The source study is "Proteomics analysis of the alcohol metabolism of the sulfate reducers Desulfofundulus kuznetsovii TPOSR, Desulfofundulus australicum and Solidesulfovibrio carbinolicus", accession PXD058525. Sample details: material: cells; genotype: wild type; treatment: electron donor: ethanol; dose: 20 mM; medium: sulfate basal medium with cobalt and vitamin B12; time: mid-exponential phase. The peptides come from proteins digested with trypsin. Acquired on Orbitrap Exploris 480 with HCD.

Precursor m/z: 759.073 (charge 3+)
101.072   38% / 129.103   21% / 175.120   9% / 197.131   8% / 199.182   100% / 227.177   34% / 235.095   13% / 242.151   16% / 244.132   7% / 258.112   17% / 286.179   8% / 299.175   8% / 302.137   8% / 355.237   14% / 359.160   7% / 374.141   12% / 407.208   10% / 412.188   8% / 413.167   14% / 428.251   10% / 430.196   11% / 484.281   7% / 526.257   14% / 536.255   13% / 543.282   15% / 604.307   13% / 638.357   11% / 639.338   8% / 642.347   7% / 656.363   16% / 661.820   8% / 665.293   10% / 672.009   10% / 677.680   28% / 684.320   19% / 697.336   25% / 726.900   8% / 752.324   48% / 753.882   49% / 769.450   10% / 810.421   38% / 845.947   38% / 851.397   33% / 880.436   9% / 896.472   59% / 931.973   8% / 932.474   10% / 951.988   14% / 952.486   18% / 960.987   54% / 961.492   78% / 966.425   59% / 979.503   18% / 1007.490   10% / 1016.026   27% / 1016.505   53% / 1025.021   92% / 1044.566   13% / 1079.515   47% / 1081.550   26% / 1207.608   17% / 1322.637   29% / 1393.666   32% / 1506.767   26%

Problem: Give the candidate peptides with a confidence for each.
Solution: LLQETAILADKLDVSEEMTR
Assignment confidence: near certain, 99%

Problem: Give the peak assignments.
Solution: 101.07 -> immonium Q, 175.12 -> y_1, 199.18 -> a_2, 227.18 -> b_2, 242.15 -> internal LQ, 244.13 -> internal DK, 258.11 -> internal QE, 286.18 -> internal TAI, 302.14 -> internal ETA, 355.24 -> b_3, 359.16 -> internal QET, 407.21 -> y_3, 428.25 -> internal LADK, 430.20 -> internal QETA, 484.28 -> b_4, 536.26 -> y_4, 604.31 -> y_10++, 638.36 -> b_6-H2O, 639.34 -> b_6-NH3, 656.36 -> b_6, 661.82 -> y_11++, 665.29 -> y_5, 697.34 -> y_12++, 752.32 -> y_6, 753.88 -> y_13++, 769.45 -> b_7, 810.42 -> y_14++, 845.95 -> y_15++, 851.40 -> y_7, 896.47 -> y_16++, 951.99 -> y_17-H2O++, 952.49 -> y_17-NH3++, 960.99 -> y_17++, 961.49 -> y_17++ 13C, 966.43 -> y_8, 1016.03 -> y_18-H2O++, 1016.51 -> y_18-NH3++, 1025.02 -> y_18++, 1079.52 -> y_9, 1081.55 -> y_19++, 1207.61 -> y_10, 1322.64 -> y_11, 1393.67 -> y_12, 1506.77 -> y_13

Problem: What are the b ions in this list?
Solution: b2, b3, b4, b6 and b7.

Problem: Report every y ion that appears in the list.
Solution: y1, y3, y4, y5, y6, y7, y8, y9, y10, y11, y12, y13, y14, y15, y16, y17, y18 and y19.